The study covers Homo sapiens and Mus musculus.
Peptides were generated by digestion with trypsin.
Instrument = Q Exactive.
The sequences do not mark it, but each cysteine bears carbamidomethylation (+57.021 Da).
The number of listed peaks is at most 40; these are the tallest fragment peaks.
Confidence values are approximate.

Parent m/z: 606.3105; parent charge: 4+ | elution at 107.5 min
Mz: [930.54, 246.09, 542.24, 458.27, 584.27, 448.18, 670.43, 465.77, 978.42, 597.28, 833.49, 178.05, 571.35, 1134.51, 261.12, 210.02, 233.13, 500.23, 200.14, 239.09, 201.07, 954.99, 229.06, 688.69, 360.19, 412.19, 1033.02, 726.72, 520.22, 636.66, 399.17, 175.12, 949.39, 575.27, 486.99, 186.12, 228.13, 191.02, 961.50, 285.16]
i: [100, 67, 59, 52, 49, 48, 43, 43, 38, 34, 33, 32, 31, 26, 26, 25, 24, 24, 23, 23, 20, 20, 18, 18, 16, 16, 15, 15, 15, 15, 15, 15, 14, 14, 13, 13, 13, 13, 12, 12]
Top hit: MNLGVGAYRDDN[Deamidated]GKPYVLPSVR
Confidence in the match: 40%
Lower-ranked matches: none found
Marked peaks:
- y1, 175.12
- internal GK, 186.12
- internal NL-CO, 200.14
- internal NL, 228.13
- b2-NH3, 229.06
- internal PY-CO, 233.13
- b2, 246.09
- internal PY, 261.12
- internal NLG, 285.16
- internal PYV, 360.19
- b4-NH3, 399.17
- y4, 458.27
- y8++, 465.77
- y5, 571.35
- y17+++, 636.66
- y6, 670.43
- y19+++, 688.69
- y7, 833.49
- y8, 930.54